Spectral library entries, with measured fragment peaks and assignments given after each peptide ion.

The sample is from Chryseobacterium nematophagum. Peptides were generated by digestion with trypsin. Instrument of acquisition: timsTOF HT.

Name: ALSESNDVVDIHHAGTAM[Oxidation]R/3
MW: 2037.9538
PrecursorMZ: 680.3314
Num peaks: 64
356.205 9
357.220 11
382.139 12
394.713 18
400.192 13
417.177 10
459.698 16
487.247 14
517.913 13
522.584 15
562.761 21 y10^2
567.758 15
574.978 15
578.266 18
589.643 24
599.978 13
600.290 17
607.282 11
612.950 11
613.609 19
619.276 18
622.308 11 y6
633.315 11
646.279 10
650.646 20
656.968 19
659.808 12
662.493 20
675.325 12
682.686 19
698.967 15
719.352 27 y13^2
719.845 12
737.831 17
744.366 19
762.369 11
776.381 23 y14^2
809.047 10
810.622 14
819.889 17 y15^2
832.418 15 y8-CH4SO
853.416 16
870.417 10
876.926 11
880.417 13
884.401 14 y16^2
885.897 11
890.976 11
895.930 10 y17-CH4SO^2
896.412 39 y8
909.915 27
927.934 56 y17^2
929.430 14
956.690 15
970.452 16
977.523 13
984.467 15 y18^2
1011.521 10
1050.048 11
1075.192 12
1134.529 10
1223.613 36 y11
1638.764 74 y15
1854.845 100 y17
Confidence: confident, 99%

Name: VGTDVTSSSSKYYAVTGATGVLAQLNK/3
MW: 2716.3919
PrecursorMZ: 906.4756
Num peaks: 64
373.169 20 b4
374.242 21 y3
444.251 18
472.241 17 b5
502.301 25 y4
555.275 14 b6-H2O
573.288 24 b6
573.336 48 y5
574.326 12
624.298 14
625.291 12
660.310 12 b7
660.330 12
686.418 60 y6
700.336 18
709.848 11
723.841 21 b14^2
758.355 11
773.366 12
773.379 11 b15^2
785.489 24 y7
787.367 11
828.408 16
842.488 13
842.513 83 y8
903.398 12 b10-H2O
943.557 53 y9
975.436 18
1014.590 37 y10
1071.612 100 y11
1073.524 13
1088.525 12
1123.581 17 y22^2
1154.654 19 y12-H2O
1172.666 86 y12
1212.582 25 b12
1230.633 32 y24^2
1232.138 11
1271.730 16 y13
1329.613 13
1342.785 11 y14
1347.623 20
1357.629 14 b13-H2O
1375.639 15 b13
1428.664 19 b14-H2O
1447.683 26
1509.732 12
1517.745 18
1544.751 23
1645.798 23
1646.785 27 b16
1675.799 11
1793.939 14
1797.971 12
1810.906 54
1812.976 22
1813.947 37
1874.917 21
2031.989 11 b21
2058.068 11 y20
2145.119 23 y21
2246.178 35 y22
2618.336 14 y26
2700.389 17
Confidence: confident, 99%

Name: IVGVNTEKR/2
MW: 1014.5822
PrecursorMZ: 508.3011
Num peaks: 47
270.185 2 b3
303.212 2 y2
374.255 2
387.721 1
393.223 1
432.257 2 y3
443.254 1
465.256 1
473.323 2
489.282 1
500.233 1
500.250 2
515.298 1 y4-H2O
533.304 6 y4
560.313 4
592.315 1
598.405 1
601.319 1
602.358 3
630.323 5 y5-NH3
647.347 28 y5
647.362 3
659.348 4
673.398 3
731.407 3
745.407 1
746.412 4 y6
746.420 5
751.370 1
768.400 4
772.434 1
785.430 2 y7-H2O
786.411 5 y7-NH3
788.425 5
799.356 2
802.394 2
803.438 100 y7
805.426 1
844.462 1
884.475 2
902.466 4
902.507 30 y8
912.485 1
913.439 1
995.528 2
1014.526 7
1015.581 3
Confidence: confident, 99%

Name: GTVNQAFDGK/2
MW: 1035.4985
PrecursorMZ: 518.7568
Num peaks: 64
297.119 2
314.144 4 int. NQA
319.161 8 y3
342.178 3 int. VNQ
368.193 3
372.223 2
373.666 2
390.191 2 y7^2
396.187 3
429.244 8
444.187 3
462.201 3 int. QAFD
466.230 25 y4
483.216 3 b5-NH3
500.244 2 b5
501.239 2
509.238 5
509.751 7 precursor-H2O^2
528.308 2
528.316 2
537.229 2
537.268 55 y5
541.203 2
553.266 2 b6-H2O
554.252 3
554.258 3 b6-NH3
576.248 2
591.331 2
599.350 2
607.301 4
647.312 6 y6-H2O
648.300 23 y6-NH3
656.374 5
663.346 3
665.325 36 y6
675.307 3
682.425 4
720.372 3
738.374 2
744.329 8
744.333 3
745.317 5
761.350 2 y7-H2O
762.341 17 y7-NH3
769.421 51
772.314 4
773.307 2
779.370 100 y7
790.344 3
791.336 3
805.420 2
833.413 3
861.407 9 y8-NH3
866.473 43
878.436 32 y8
889.403 3
890.430 2
902.388 2
923.491 11
923.517 2
973.478 3
1001.461 3
1036.503 4 precursor
1036.544 31
Confidence: confident, 99%